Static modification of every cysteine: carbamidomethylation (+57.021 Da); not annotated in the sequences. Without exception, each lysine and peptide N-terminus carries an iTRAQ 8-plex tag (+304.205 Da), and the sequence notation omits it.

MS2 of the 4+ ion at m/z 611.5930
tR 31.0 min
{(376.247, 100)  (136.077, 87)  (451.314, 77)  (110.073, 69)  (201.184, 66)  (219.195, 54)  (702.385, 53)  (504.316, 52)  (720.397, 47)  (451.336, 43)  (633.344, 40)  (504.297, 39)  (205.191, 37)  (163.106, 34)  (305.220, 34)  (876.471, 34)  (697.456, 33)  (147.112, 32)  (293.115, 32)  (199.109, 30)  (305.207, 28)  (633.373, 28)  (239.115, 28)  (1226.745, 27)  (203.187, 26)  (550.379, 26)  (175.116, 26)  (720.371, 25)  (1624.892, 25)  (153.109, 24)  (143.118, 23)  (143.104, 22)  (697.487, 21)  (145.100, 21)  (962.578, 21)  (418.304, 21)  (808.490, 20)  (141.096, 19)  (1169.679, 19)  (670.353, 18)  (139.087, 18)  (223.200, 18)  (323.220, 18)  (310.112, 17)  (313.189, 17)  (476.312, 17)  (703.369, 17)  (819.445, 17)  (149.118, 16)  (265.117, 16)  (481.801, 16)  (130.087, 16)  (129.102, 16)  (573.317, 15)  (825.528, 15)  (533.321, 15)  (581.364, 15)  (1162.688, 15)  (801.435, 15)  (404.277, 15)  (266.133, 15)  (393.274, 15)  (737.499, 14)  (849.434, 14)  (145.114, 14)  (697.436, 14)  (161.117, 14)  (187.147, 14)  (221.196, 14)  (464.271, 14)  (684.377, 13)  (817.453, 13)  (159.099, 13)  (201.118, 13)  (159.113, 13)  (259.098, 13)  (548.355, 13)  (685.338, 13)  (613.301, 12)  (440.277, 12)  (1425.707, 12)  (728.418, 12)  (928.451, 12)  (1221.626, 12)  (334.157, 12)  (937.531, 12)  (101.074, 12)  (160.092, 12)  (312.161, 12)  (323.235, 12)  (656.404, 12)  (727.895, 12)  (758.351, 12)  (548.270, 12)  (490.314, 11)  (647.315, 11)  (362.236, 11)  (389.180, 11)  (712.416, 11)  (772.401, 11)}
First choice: AQESVGIYEVTHQFVK
Estimated confidence: 99%
Mods: only the fixed ones
Chemical formula: C97[13C]14H175N27[15N]2O32
Calculated monoisotopic mass: 2442.3368 Da
Precursor error: +2.5 ppm
Matched intensity: 34%
Bond coverage: 13 of 15
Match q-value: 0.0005
Organism: Felis catus
Precursor neutral mass: 2442.343 Da
Residues the ladder does not order: Y8-E9, V10-T11
What each peak is: [(110.073, "Imm-H"), (136.077, "Imm-Y"), (376.247, "b(1)"), (451.314, "y(1)"), (476.312, "a(2)"), (504.316, "b(2)"), (550.379, "y(2)"), (633.344, "b(3)"), (697.456, "y(3)"), (702.385, "b(4)-H2O"), (703.369, "b(4)-NH3"), (720.371, "b(4)"), (727.895, "y(9)^2+"), (801.435, "b(5)-H2O"), (808.490, "y(4)-NH3"), (819.445, "b(5)"), (825.528, "y(4)"), (876.471, "b(6)"), (962.578, "y(5)"), (1162.688, "y(7)"), (1624.892, "y(11)")]

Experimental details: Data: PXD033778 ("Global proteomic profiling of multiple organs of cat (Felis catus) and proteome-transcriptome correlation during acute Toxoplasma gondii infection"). The sample was sourced from Felis catus. Conditions of this sample: time: 7 days post-infection. Digestion enzyme: trypsin. The data come from TripleTOF 5600.